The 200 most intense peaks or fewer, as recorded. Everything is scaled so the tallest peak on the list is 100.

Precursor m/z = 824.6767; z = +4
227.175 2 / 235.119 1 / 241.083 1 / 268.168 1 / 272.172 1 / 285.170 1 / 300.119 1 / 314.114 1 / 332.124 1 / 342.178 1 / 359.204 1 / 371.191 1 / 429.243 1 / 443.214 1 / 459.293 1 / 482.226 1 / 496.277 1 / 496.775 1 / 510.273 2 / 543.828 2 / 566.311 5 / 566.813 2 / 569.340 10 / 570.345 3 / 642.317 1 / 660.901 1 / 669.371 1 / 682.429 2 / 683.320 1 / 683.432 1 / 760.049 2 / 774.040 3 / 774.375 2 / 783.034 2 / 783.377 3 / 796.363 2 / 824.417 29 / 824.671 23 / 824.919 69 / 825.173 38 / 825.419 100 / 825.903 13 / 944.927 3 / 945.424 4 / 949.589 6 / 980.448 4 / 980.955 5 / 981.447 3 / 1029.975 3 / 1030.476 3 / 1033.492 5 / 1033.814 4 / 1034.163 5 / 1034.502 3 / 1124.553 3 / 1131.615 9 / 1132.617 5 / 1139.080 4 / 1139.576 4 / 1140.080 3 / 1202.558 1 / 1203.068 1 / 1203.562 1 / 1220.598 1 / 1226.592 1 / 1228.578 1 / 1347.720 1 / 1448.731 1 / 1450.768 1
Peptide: QRQAILGDHPSSFRHDGYGSHGPLLPLPSR
ID confidence: fairly high
Chemical formula: C145H223N47O42
Calculated monoisotopic mass: 3294.6759 Da
Mass error: +0.6 ppm
Cleavages seen: 10 of 29
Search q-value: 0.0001
Organism: Mus musculus
Observed mass: 3294.678 Da
Order not shown by the fragments: Q1-R2, Q3-H9, P10-D16, G17-Y18, G19-S20, P23-L24, P26-L27, P28-R30
Peak identities: y3 +PSR 359.204, y5 +PL 569.340, y6 +L 682.429, y9 +GPL 949.589, y10^2+ +H 543.828, y14 1450.768, y21^2+ 1139.080, b2 +QR 285.170, b9^2+ 510.273, b18^2+ 1033.492, b21^3+ +GSH 783.034, b22^2+ +G 1202.558, y3-NH3 342.178, internal GPL 268.168, y5 M+1 570.345, y6 M+1 683.432, y21^2+ M+1 1139.576, y21^2+ M+2 1140.080, b22^2+ M+1 1203.068, b22^2+ M+2 1203.562

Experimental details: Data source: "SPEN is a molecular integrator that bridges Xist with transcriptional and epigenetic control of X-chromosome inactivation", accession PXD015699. organism=Mus musculus. The sample: material: nuclear extract; extract: GFP-trap immunoprecipitate. The enzyme used for digestion was trypsin. For these measurements the instrument was Q Exactive HF-X and fragmentation was done by HCD.